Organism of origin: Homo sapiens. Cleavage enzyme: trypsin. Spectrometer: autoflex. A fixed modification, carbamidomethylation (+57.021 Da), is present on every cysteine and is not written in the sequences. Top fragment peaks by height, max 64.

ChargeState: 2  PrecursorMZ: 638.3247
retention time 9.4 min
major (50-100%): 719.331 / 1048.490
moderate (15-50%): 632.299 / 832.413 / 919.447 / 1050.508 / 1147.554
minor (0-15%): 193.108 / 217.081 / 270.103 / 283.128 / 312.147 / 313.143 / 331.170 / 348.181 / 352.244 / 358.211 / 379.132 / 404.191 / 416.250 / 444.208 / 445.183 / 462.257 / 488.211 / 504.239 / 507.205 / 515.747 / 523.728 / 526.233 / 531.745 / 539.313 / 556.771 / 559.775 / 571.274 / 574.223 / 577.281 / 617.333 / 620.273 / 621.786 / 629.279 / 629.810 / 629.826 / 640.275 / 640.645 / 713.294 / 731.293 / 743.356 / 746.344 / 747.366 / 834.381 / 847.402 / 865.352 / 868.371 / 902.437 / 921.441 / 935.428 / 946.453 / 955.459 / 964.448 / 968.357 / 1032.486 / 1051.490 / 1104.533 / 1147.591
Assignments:
* 217.081 = int(ES)
* 504.239 = y4
* 515.747 = y9-H2O(2+)
* 539.313 = b5-H2O
* 629.810 = p-NH3(2+)
* 632.299 = y5
* 719.331 = y6
* 832.413 = y7
* 919.447 = y8
* 1048.490 = y9
* 1147.554 = y10
Best match: KVESLSQEAER (confidence 99%)
Formula: C52H90N16O21 | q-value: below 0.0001 | From protein: Charged multivesicular body protein 7 (CHMP7, Q8WUX9) | Protein positions: 254-264 | Measured neutral mass: 1274.635 Da | Order not shown by the fragments: E8-R11